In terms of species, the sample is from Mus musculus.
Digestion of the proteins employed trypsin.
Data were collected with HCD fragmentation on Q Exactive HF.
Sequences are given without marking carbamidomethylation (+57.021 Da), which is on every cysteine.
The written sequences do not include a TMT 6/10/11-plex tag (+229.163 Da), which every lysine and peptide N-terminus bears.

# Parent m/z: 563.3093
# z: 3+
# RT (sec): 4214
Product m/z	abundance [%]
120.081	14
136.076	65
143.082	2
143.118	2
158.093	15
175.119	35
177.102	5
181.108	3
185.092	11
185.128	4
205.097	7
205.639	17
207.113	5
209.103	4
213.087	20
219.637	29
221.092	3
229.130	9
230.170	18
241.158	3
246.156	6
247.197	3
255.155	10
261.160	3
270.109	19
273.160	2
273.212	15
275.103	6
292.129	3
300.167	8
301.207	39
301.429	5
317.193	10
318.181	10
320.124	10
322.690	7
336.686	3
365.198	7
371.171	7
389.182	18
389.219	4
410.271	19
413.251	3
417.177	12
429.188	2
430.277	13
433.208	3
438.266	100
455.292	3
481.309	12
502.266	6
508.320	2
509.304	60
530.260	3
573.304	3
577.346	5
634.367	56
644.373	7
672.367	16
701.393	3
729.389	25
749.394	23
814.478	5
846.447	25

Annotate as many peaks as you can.
y1	175.119
y2	246.156
y3	317.193
y4	430.277
y5	577.346
y6	634.367
y7	749.394
y8	846.447
b1	301.207
b2	438.266
b2++	219.637
b3	509.304
b3++	255.155
b4	672.367
b4++	336.686
b5	729.389
b5++	365.198
y1-NH3	158.093
y2-NH3	229.130
y3-NH3	300.167
y4-NH3	413.251
a1	273.212
a2	410.271
a3	481.309
a4	644.373
a5	701.393
internal AA	143.082
internal GF-CO	177.102
internal HA-CO	181.108
internal PD-CO	185.092
internal LA	185.128
internal GF	205.097
internal HA	209.103
internal PD	213.087
internal YG	221.092
internal FL	261.160
internal PDG	270.109
internal AYG	292.129
internal GFL	318.181
internal DGF	320.124
internal GFLA	389.219
internal PDGF	417.177
internal HAYG	429.188
internal DGFL	433.208
internal PDGFL	530.260
Imm-F	120.081
Imm-Y	136.076
tag ion	230.170

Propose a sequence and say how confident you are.
AHAYGLPDGFLAAR 0.99

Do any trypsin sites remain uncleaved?
There are none.

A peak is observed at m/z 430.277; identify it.
The signal at m/z 430.277 corresponds to y4, namely the last 4 residues (LAAR), charge 1+.

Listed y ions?
y1, y2, y3, y4, y5, y6, y7 and y8.